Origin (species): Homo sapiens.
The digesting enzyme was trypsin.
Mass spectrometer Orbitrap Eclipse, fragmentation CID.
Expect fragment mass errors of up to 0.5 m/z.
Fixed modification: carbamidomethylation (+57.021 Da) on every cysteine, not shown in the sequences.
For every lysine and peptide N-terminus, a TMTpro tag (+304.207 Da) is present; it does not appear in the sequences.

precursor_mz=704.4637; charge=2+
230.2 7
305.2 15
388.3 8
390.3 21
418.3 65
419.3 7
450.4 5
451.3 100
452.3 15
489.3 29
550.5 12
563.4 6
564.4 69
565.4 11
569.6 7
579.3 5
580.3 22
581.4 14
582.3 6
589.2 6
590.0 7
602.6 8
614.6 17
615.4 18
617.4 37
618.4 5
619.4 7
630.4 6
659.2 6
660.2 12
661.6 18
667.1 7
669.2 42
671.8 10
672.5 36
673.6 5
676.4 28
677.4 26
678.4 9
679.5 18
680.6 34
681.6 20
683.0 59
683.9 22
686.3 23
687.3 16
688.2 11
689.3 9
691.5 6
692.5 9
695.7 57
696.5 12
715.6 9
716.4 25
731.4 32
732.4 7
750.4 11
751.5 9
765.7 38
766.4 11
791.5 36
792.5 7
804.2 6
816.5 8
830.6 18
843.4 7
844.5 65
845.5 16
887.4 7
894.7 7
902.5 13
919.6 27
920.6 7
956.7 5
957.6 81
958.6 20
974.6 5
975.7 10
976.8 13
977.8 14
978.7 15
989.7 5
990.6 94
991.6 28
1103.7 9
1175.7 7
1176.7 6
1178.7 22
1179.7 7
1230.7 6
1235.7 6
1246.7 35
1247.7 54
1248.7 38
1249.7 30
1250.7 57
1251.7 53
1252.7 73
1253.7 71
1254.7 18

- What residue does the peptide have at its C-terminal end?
  Lysine, K.

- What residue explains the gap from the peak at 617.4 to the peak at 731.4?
  Here the gap is 114.0, a match for asparagine (N) with its residue mass of 114.0.

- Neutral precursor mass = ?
  Result 1406.913 Da; calc: (m/z − 1.00728) × 2.

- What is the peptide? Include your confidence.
  - IAQNIIK - 99%

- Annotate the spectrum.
  390.3 [a1]; 418.3 [b1]; 419.3 [b1 iso1]; 451.3 [y1]; 452.3 [y1 iso1]; 489.3 [b2]; 564.4 [y2]; 565.4 [y2 iso1]; 617.4 [b3]; 618.4 [b3 iso1]; 677.4 [y3]; 678.4 [y3 iso1]; 695.7 [precursor-18^2]; 731.4 [b4]; 732.4 [b4 iso1]; 791.5 [y4]; 792.5 [y4 iso1]; 816.5 [a5]; 844.5 [b5]; 845.5 [b5 iso1]; 919.6 [y5]; 920.6 [y5 iso1]; 957.6 [b6]; 958.6 [b6 iso1]; 990.6 [y6]; 991.6 [y6 iso1]

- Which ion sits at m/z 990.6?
  What appears at m/z 990.6 is y6, namely the last 6 residues (AQNIIK), charge 1+.

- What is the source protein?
  Nuclear receptor ROR-beta (RORB, Q92753), residues 226 to 232.

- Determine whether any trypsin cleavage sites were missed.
  None.

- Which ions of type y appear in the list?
  y1, y2, y3, y4, y5 and y6.